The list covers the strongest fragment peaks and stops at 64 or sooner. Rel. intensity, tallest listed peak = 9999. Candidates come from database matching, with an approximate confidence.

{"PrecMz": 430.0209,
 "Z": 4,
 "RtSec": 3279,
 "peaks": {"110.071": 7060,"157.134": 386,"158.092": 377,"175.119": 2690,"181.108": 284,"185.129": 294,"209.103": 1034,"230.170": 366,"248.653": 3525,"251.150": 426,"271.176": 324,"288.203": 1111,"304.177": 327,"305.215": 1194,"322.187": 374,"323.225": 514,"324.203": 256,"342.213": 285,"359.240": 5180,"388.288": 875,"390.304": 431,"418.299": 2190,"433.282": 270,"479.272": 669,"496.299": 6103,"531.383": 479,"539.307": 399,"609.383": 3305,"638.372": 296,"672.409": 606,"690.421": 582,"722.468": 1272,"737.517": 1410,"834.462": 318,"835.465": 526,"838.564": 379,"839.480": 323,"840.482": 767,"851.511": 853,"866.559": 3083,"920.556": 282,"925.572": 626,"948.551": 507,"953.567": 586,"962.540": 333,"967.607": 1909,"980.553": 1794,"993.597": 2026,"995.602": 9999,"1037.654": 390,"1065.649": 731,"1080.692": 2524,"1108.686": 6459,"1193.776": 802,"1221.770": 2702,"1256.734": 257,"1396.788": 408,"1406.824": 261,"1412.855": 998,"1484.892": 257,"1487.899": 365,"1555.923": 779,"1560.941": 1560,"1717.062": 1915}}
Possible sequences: {"[TMTpro]-K[TMTpro]EELLHALR": "99%"}
Intensity explained: 78%; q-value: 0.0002; Source protein: Exonuclease 3'-5' domain-containing protein 2 (Exd2, B2GUW4); Protein positions: 547-555; Observed mass: 1716.054 Da; Order taken from the database: none
Interpreted peaks:
| m/z | ion |
|---|---|
| 110.07 | imm H |
| 157.13 | int(AL-CO) |
| 158.09 | y1-NH3 |
| 175.12 | y1 |
| 181.11 | int(HA-CO) |
| 185.13 | int(AL) |
| 209.10 | int(HA) |
| 248.65 | y4++ |
| 251.15 | int(LH) |
| 271.18 | y2-NH3 |
| 288.20 | y2 |
| 305.22 | tag ion |
| 322.19 | int(LHA) |
| 342.21 | y3-NH3 |
| 359.24 | y3 |
| 479.27 | y4-NH3 |
| 496.30 | y4 |
| 609.38 | y5 |
| 722.47 | y6 |
| 737.52 | b1 |
| 838.56 | a2 |
| 851.51 | y7 |
| 866.56 | b2 |
| 962.54 | y8-H2O |
| 967.61 | a3 |
| 980.55 | y8 |
| 995.60 | b3 |
| 1080.69 | a4 |
| 1108.69 | b4 |
| 1193.78 | a5 |
| 1221.77 | b5 |
| 1717.06 | precursor |

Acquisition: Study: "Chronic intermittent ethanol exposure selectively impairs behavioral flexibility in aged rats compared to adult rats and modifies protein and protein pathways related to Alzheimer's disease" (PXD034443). The sample derives from Rattus norvegicus. Digest: trypsin. Acquisition instrument: Q Exactive HF.